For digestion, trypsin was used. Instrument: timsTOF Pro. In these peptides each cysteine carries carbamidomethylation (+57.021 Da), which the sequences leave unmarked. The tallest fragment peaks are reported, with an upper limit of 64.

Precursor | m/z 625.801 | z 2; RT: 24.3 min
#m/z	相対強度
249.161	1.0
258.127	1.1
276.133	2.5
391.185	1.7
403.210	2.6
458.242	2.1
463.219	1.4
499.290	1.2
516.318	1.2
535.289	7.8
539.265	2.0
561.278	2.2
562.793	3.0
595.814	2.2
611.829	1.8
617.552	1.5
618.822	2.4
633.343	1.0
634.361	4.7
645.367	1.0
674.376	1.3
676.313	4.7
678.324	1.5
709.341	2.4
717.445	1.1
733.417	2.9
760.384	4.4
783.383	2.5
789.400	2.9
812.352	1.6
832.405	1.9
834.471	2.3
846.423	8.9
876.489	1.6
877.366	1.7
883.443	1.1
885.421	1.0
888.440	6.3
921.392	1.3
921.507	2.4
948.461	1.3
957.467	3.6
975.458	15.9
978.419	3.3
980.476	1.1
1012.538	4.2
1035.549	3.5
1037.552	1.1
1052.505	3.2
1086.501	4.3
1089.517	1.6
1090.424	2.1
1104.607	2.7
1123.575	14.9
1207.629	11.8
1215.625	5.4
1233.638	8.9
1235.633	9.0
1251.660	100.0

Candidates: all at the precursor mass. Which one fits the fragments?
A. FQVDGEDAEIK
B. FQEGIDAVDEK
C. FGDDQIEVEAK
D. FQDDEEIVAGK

B. Match counts for b and y ions: 2 for A, 7 for B, 0 for C and 3 for D.

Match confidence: 99%
Peak annotations:
- b2-H2O, 258.127
- b2, 276.133
- y3, 391.185
- y5, 561.278
- y6, 676.313
- y7, 789.400
- y8, 846.423
- y9-H2O, 957.467
- b9, 975.458
- y10-NH3, 1086.501